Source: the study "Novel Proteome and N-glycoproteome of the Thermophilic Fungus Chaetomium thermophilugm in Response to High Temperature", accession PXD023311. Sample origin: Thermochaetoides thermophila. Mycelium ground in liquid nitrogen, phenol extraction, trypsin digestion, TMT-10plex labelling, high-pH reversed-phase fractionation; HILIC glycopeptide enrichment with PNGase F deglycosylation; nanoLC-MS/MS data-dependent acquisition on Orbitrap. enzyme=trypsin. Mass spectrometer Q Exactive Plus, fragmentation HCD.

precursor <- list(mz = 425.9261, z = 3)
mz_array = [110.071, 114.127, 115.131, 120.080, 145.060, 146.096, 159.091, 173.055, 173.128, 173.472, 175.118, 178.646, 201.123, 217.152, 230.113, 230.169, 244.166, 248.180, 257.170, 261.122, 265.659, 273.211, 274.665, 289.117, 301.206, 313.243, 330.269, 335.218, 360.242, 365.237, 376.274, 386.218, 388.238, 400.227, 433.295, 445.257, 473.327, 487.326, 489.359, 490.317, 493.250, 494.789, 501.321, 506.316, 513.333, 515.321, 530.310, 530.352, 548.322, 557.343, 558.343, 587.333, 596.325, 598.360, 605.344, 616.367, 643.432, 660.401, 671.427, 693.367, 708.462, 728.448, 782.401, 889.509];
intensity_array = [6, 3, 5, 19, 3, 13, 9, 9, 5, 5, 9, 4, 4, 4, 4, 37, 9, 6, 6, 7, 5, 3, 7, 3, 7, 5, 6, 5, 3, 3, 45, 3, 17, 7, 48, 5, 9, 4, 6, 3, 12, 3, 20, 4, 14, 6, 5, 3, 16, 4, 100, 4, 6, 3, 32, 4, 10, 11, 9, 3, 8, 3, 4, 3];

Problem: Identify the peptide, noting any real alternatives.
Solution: [TMT6plex]-ISQIGDGK[TMT6plex] - 0.95

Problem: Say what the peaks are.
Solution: 145.060 internal GD-CO | 173.055 internal GD | 217.152 y2++ | 230.169 tag ion | 265.659 y3-H2O++ | 274.665 y3++ | 376.274 y1 | 433.295 y2 | 530.310 y3-H2O | 530.352 a3 | 548.322 y3 | 558.343 b3 | 587.333 y4-H2O | 605.344 y4 | 643.432 a4 | 671.427 b4 | 728.448 b5

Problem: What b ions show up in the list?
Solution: b3, b4 and b5.

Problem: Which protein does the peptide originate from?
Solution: 60S ribosomal protein L22-like protein (CTHT_0052850, G0SDS8, Chaetomium thermophilum), residues 62 to 69.